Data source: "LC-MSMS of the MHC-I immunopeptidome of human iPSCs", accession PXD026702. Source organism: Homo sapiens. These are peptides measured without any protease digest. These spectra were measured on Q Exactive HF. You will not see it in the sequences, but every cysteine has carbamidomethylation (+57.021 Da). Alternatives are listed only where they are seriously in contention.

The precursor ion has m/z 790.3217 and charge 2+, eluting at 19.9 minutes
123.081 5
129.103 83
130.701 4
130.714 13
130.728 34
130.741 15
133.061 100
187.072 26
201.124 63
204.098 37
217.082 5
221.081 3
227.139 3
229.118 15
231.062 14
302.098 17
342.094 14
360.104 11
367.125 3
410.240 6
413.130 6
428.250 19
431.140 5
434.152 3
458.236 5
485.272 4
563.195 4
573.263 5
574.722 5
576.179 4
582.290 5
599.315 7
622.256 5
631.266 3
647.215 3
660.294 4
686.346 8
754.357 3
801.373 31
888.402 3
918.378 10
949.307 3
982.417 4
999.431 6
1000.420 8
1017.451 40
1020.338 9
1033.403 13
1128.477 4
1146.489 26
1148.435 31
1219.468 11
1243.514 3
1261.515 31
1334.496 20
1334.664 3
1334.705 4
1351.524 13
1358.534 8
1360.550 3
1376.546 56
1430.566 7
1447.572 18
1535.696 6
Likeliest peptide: DIKAGNSDSEEDDAN 99%
Molecular formula: C60H94N18O32
Mass error: +0.4 ppm
Bond coverage: 12 of 14
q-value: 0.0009
Measured neutral mass: 1578.629 Da
Assigned peaks:
133.06	y1
201.12	a2
1376.55	b13
1017.45	b10
204.10	y2
801.37	b8
1261.52	b12
187.07	y2-NH3
1146.49	b11
1334.50	y13-NH3
428.25	b4
1447.57	b14
302.10	y3-NH3
229.12	b2
342.09	int. EDD-H2O
231.06	int. DD
1351.52	y13
360.10	int. EDD
686.35	b7
1358.53	b13-H2O
1000.42	b10-NH3
599.32	b6
1430.57	b14-NH3
999.43	b10-H2O
410.24	b4-H2O
431.14	int. EDDA
622.26	b12-H2O^2
217.08	int. SE
582.29	b6-NH3
563.20	y5
1128.48	b11-H2O
485.27	b5
631.27	b12^2
1243.51	b12-H2O
888.40	b9
434.15	y4